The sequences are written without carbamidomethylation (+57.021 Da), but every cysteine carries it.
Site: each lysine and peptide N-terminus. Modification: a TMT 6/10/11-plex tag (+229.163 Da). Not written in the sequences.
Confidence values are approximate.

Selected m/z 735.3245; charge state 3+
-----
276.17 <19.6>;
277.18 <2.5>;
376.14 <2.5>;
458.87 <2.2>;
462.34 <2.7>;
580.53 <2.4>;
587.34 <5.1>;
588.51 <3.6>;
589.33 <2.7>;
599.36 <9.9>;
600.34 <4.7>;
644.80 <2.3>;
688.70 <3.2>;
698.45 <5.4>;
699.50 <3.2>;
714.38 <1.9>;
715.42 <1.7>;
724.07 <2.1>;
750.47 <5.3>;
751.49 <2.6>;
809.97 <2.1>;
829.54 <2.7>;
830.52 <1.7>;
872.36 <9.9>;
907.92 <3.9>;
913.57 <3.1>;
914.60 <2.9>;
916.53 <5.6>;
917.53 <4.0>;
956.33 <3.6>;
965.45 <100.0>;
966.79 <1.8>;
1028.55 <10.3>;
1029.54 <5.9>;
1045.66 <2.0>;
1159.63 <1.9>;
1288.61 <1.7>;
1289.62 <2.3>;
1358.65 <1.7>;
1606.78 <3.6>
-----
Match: NQDYYDMESMVHADTR
Reliability: 99%
Calculated monoisotopic mass: 2202.9513 Da
Mass error: +0.2 ppm
Bond coverage: 11 of 15
Source protein: Isoform 5 of Zinc finger CCCH domain-containing protein 14 (ZC3H14, Q6PJT7-5)
Position in protein: 425-440
Taxon: Homo sapiens
Neutral mass: 2202.952 Da
Assigned peaks:
| m/z | ion |
|---|---|
| 276.17 | y2+ |
| 462.34 | y4+ |
| 599.36 | y5+ |
| 698.45 | y6+ |
| 829.54 | y7+ |
| 916.53 | y8+ |
| 458.87 | y8++ |
| 1045.66 | y9+ |
| 587.34 | b3+ |
| 750.47 | b4+ |
| 913.57 | b5+ |
| 1028.55 | b6+ |
| 1159.63 | b7+ |
| 1288.61 | b8+ |
| 644.80 | b8++ |
| 872.36 | b12++ |
| 1358.65 | b9-NH3+ |
| 600.34 | y5+ isotope |
| 699.50 | y6+ isotope |
| 751.49 | b4+ isotope |
| 830.52 | y7+ isotope |
| 917.53 | y8+ isotope |
| 1029.54 | b6+ isotope |

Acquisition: The origin of the sample is Homo sapiens. Recorded for this sample: run type: fraction series; strain: Jurkat; material: cells; health: T-cell acute lymphoblastic leukemia cell line; time: 4 hours; tmt channels: vehicle (DMSO) x3, ALV1 1 µM, ALV2 1 µM; fraction: 18. Protease for the digest: trypsin. Mass spectrometer: Orbitrap Fusion Lumos. Fragmentation method: CID. Expect fragment mass errors of up to 0.5 m/z.